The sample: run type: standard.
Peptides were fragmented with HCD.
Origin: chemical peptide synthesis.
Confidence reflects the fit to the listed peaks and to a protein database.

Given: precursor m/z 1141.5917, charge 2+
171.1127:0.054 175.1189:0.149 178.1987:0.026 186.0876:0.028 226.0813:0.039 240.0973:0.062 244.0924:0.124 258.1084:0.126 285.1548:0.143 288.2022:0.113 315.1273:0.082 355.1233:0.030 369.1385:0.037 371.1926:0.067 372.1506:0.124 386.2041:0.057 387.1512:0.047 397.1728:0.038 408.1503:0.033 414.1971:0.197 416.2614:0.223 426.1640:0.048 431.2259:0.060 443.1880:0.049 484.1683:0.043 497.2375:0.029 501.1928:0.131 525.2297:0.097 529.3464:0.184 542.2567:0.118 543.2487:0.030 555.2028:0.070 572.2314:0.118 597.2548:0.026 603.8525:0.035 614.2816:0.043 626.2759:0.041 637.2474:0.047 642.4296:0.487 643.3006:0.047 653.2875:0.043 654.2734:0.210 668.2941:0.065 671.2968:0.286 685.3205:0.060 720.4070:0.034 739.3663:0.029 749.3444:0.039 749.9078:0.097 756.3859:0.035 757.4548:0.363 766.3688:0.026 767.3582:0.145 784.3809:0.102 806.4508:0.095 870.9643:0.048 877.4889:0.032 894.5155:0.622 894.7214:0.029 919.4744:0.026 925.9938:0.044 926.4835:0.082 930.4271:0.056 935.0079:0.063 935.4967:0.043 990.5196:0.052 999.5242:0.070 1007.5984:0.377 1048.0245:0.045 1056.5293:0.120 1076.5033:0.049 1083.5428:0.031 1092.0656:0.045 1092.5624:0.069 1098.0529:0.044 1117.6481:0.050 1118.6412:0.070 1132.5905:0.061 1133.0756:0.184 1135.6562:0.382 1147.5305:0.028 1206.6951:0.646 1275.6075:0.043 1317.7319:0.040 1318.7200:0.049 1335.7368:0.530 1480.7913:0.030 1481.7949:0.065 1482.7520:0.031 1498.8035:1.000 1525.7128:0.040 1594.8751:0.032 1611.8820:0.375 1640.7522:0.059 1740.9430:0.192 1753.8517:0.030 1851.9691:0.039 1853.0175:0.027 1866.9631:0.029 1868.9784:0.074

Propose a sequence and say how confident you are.
VANEQEIYEAQLHDLLQLR (confidence 99%)

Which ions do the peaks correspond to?
175.1189 y1, 288.2022 y2, 416.2614 y3, 529.3464 y4, 642.4296 y5, 757.4548 y6, 894.5155 y7, 1007.5984 y8, 1135.6562 y9, 1206.6951 y10, 603.8525 y10 2+, 1335.7368 y11, 1498.8035 y12, 749.9078 y12 2+, 1611.8820 y13, 806.4508 y13 2+, 1740.9430 y14, 870.9643 y14 2+, 1868.9784 y15, 935.0079 y15 2+, 999.5242 y16 2+, 1056.5293 y17 2+, 1092.0656 y18 2+, 171.1127 b2, 285.1548 b3, 414.1971 b4, 542.2567 b5, 671.2968 b6, 784.3809 b7, 1076.5033 b9, 1147.5305 b10, 1525.7128 b13, 1640.7522 b14, 1753.8517 b15, 877.4889 y7-NH3, 1117.6481 y9-H2O, 1118.6412 y9-NH3, 1317.7319 y11-H2O, 1318.7200 y11-NH3, 1480.7913 y12-H2O, 1481.7949 y12-NH3, 1594.8751 y13-NH3, 1851.9691 y15-NH3, 925.9938 y15-H2O 2+, 926.4835 y15-NH3 2+, 990.5196 y16-H2O 2+, 1048.0245 y17-NH3 2+, 1083.5428 y18-NH3 2+, 397.1728 b4-NH3, 525.2297 b5-NH3, 653.2875 b6-H2O, 654.2734 b6-NH3, 766.3688 b7-H2O, 767.3582 b7-NH3, 930.4271 b8-NH3, 386.2041 a4, 643.3006 a6, 756.3859 a7, 1132.5905 prec-H2O 2+, 1133.0756 prec-NH3 2+, 186.0876 internal AN, 226.0813 internal NE-H2O, 240.0973 internal EQ-H2O, 244.0924 internal NE, 258.1084 internal EQ, 315.1273 internal ANE, 369.1385 internal EQE-H2O, 371.1926 internal QEI, 372.1506 internal NEQ, 387.1512 internal EQE, 443.1880 internal ANEQ, 501.1928 internal NEQE, 1092.5624 y18 2+ M+1